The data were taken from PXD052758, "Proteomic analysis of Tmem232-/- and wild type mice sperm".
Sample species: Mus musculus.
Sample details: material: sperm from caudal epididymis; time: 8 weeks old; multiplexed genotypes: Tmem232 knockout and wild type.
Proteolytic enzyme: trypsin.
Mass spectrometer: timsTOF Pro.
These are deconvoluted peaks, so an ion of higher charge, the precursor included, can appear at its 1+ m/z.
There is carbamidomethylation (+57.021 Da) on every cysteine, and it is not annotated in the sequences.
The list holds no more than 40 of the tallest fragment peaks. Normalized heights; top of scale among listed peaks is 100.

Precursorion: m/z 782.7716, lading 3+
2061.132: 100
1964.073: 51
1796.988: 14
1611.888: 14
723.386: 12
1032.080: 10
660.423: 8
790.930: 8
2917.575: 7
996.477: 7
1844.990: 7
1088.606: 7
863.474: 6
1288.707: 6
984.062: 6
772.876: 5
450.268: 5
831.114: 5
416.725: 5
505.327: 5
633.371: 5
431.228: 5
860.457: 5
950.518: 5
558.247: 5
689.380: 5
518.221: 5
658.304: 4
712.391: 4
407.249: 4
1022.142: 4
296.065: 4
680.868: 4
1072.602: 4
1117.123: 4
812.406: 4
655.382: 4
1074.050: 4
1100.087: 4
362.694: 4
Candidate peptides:
1) LTAPPAALLCHLDEALRPLFK (55%)
2) none of these (45%)
Observed mass: 2345.293 Da
Fragment annotation: 660.42 (y5+); 1088.61 (y9+); 1117.12 (y20++); 1611.89 (y13+); 1964.07 (y17+); 2061.13 (y18+)